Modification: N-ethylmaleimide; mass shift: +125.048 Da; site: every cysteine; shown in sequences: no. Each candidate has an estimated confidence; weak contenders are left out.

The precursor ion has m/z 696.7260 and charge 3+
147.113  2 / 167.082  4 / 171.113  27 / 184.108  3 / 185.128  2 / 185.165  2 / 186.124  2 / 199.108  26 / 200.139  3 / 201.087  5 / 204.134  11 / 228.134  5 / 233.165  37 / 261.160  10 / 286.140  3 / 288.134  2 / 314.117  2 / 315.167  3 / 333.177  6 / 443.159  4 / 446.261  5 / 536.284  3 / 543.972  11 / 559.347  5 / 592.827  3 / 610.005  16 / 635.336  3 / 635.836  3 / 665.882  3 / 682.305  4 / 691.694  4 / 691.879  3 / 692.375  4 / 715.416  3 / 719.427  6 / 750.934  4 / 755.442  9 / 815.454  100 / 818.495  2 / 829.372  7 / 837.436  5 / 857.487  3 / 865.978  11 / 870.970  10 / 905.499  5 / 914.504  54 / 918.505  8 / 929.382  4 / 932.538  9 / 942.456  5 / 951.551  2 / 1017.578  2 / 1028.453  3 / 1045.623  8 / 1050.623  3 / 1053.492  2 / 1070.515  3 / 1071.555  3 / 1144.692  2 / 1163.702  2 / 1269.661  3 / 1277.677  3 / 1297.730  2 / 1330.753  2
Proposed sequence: FIPTPVRPPFVYDIIEGK (0.99)
Modified residues: none; Molecular formula: C102H154N22O25; Mass error: +5.1 ppm; Intensity explained: 64%; Cleavages seen: 10 of 17; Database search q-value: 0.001; Protein match: dihydropyrimidinase (CRMP, Q8IPQ2)
Fragment ions:
y1: 147.113
internal-PT-CO: 171.113
y2-H2O: 186.124
internal-PT: 199.108
y2: 204.134
a2: 233.165
b2: 261.160
y3-H2O: 315.167
y3: 333.177
y4: 446.261
y5: 559.347
y16(3+): 610.005
y14(2+): 815.454
y7: 837.436
y15(2+): 865.978
y16-H2O(2+): 905.499
y16(2+): 914.504
y11: 1277.677

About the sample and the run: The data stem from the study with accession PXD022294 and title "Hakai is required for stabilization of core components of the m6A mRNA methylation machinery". Sample species: Drosophila melanogaster. Experimental condition: strain: S2R+; material: cells; silac mix: Hakai knockdown (heavy) vs lacZ control knockdown (light), forward. Proteins were subjected to digestion with trypsin. Measured on Q Exactive Plus (HCD).